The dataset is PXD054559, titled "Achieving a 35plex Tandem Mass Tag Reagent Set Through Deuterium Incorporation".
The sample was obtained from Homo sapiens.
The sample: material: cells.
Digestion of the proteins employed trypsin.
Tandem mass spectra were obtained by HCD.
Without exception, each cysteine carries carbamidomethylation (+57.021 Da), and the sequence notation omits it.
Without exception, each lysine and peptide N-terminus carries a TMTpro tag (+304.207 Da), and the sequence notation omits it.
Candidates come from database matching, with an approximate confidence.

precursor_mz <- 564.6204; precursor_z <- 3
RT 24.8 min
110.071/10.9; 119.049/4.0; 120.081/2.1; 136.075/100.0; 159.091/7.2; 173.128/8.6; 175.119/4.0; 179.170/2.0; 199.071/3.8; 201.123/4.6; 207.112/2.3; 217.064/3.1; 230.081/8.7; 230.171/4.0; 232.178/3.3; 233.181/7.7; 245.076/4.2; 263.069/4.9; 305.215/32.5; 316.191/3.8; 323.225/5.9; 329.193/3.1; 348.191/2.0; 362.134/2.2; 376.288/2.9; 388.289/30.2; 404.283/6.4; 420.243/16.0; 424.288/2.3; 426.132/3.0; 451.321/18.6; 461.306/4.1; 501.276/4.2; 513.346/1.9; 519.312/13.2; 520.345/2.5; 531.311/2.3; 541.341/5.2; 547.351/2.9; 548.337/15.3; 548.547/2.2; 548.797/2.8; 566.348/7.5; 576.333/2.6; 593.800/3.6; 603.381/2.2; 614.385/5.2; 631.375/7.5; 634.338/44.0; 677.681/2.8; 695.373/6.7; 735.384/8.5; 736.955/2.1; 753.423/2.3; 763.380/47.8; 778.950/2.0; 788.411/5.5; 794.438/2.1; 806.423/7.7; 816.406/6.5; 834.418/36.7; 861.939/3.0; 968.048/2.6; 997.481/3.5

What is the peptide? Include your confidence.
DVDEAYM[Oxidation]N[Ammonia-loss]K [very likely, 90%]

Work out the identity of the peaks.
ion	m/z
y1	451.321
y2	548.337
y3	695.373
y3^2	348.191
b1	420.243
b2	519.312
b3	634.338
b4	763.380
b5	834.418
b6	997.481
y2-NH3	531.311
y3-CH4SO	631.375
y3-CH4SO^2	316.191
y4-CH4SO	794.438
b5-H2O	816.406
a4	735.384
a5	806.423
DE internal	245.076
immonium Y	136.075
whole tag	305.215

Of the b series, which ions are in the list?
b1, b2, b3, b4, b5 and b6.

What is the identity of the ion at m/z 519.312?
The peak at m/z 519.312 is the ion b2, which here means the first 2 residues (DV), charge 1+.

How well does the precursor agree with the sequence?
The m/z should be 564.6196 in theory, so the error is +1.4 ppm.

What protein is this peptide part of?
Keratin, type II cytoskeletal 8 (KRT8, P05787), residues 199 to 207.